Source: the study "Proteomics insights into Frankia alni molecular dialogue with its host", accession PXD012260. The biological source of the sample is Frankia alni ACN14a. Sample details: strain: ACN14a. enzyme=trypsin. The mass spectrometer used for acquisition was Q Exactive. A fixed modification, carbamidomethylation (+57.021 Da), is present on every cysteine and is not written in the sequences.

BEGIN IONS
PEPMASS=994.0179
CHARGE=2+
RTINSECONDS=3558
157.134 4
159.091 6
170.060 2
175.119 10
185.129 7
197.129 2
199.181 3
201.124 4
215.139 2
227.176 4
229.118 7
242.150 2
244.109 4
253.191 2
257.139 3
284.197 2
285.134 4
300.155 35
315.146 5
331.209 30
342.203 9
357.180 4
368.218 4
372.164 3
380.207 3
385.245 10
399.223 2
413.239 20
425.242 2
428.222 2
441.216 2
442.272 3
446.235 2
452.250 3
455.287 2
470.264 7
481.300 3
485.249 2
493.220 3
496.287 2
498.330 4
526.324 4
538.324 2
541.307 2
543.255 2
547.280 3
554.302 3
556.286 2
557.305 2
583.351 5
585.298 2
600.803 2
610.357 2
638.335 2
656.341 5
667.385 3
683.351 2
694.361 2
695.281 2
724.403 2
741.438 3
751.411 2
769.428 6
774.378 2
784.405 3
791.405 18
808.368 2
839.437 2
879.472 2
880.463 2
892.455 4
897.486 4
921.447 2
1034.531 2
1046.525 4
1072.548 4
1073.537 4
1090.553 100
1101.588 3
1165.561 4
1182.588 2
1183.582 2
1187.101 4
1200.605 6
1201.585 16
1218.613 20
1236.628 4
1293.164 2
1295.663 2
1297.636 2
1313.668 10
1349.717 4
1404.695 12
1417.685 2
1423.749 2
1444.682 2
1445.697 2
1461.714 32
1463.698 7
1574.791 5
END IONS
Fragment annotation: 175.119: y1 +R | 331.209: y3 +GV | 446.235: y4 +D | 547.280: y5 +T | 791.405: y7 +PF | 892.455: y8 +T | 1090.553: y10 +PT | 1218.613: y11 +Q | 1404.695: y12 +W | 1461.714: y13 +G | 1574.791: y14 +L | 185.129: b2 +AL | 300.155: b3 +D | 413.239: b4 +L | 526.324: b5 +L | 583.351: b6 +G | 769.428: b7 +W | 897.486: b8 +Q | 428.222: y4-H2O | 774.378: y7-NH3 | 1072.548: y10-H2O | 1073.537: y10-NH3 | 1200.605: y11-H2O | 1201.585: y11-NH3 | 600.803: y11-H2O++ | 1444.682: y13-NH3 | 751.411: b7-H2O | 879.472: b8-H2O | 880.463: b8-NH3 | 157.134: a2 | 385.245: a4 | 498.330: a5 | 199.181: int. LL-CO | 201.124: int. LD-CO | 227.176: int. LL | 229.118: int. LD | 244.109: int. GW | 284.197: int. LLG | 315.146: int. WQ | 342.203: int. LDL | 372.164: int. GWQ | 399.223: int. DLLG | 455.287: int. LDLL | 485.249: int. LGWQ | 159.091: immonium W | 1445.697: y13-NH3 isotope
Sequences that fit:
- ALDLLGWQPTTPFTDGVR (secure, 99%)
Monoisotopic mass: 1986.0211 Da
Precursor mass error: +0.1 ppm
Bond coverage: 13 of 17
Protein match: UDP-glucose 4-epimerase (FRAAL0508, Q0RTB8)
Species: Frankia alni
Order not fixed by the main ion series: A1-L2, P9-T10, P12-F13, G16-V17